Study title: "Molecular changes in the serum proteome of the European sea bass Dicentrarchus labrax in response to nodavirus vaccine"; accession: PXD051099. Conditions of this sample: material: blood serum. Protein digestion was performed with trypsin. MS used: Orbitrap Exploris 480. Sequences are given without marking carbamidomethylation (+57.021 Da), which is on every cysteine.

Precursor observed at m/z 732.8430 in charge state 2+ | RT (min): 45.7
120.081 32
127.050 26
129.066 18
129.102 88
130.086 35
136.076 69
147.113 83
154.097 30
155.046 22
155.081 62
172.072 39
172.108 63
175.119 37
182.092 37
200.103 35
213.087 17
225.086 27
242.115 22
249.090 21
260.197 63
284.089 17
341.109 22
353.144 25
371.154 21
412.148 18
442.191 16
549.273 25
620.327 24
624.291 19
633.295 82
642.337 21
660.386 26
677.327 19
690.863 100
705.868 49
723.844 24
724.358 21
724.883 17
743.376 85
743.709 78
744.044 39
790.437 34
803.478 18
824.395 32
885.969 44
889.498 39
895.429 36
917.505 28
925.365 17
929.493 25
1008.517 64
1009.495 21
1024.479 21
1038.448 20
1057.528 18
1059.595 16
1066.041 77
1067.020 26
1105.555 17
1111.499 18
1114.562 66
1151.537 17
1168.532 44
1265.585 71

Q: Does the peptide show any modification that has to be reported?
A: Nope.

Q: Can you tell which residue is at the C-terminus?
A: Lysine (K)

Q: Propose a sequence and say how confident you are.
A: {"QAPGSEAFQAAMEK": "99%"}

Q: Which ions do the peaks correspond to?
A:
  147.113 y1
  549.273 y5
  677.327 y6
  824.395 y7
  895.429 y8
  1024.479 y9
  1111.499 y10
  1168.532 y11
  1265.585 y12
  633.295 y12^2+
  200.103 b2
  129.102 y1-H2O
  130.086 y1-NH3
  624.291 y12-H2O^2+
  182.092 b2-H2O
  172.108 a2
  723.844 p-H2O^2+
  242.115 int(PGS)
  371.154 int(PGSE)
  442.191 int(PGSEA)
  120.081 imm. F

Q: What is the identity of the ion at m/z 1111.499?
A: The identity of the m/z 1111.499 peak is y10: the last 10 residues (SEAFQAAMEK), charge 1+.